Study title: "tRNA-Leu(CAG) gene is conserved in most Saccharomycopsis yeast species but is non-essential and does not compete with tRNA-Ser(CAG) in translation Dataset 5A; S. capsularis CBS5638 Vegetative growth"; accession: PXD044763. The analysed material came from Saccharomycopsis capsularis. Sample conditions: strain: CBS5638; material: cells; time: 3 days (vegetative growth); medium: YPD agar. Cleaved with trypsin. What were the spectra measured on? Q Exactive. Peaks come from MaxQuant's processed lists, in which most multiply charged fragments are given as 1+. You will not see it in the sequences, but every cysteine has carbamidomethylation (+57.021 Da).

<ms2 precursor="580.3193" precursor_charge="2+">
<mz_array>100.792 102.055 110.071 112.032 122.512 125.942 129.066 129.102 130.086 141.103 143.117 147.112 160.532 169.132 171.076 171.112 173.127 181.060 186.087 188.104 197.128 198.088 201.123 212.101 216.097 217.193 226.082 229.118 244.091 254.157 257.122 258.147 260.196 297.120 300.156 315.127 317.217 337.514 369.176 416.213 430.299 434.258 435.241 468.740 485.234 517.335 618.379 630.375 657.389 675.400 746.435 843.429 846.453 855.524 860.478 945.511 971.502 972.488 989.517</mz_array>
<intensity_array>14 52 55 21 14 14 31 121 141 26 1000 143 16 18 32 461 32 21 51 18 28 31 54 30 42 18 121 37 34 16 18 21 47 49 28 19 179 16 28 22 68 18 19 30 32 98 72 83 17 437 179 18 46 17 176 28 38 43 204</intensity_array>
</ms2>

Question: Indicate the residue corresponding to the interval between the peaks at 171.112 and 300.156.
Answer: With a residue mass of 129.043, glutamate (E) matches the gap of 129.044.

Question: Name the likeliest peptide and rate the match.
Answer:
1) AVENAGTSIGIK (almost certain, 99%)

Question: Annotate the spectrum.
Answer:
  102.06 immonium E
  129.07 AG internal
  129.10 y1-H2O
  130.09 y1-NH3
  143.12 a2
  147.11 y1
  171.11 b2
  173.13 SI-CO internal
  186.09 NA internal
  201.12 SI internal
  216.10 EN-CO internal
  226.08 EN-H2O internal
  229.12 VE internal
  244.09 EN internal
  260.20 y2
  297.12 ENA-H2O internal
  300.16 b3
  315.13 ENA internal
  317.22 y3
  430.30 y4
  485.23 b5
  517.34 y5
  618.38 y6
  657.39 y7-H2O
  675.40 y7
  746.44 y8
  843.43 b9
  860.48 y9
  971.50 y10-H2O
  972.49 y10-NH3
  989.52 y10

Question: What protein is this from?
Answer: Proteasome core particle subunit alpha 7 (DASC09_046260, A0AAV5QRD8, Saccharomycopsis crataegensis), residues 30 to 41.

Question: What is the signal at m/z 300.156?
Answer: The identity of the m/z 300.156 peak is b3: the first 3 residues (AVE), charge 1+.

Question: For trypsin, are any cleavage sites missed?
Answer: Count: 0.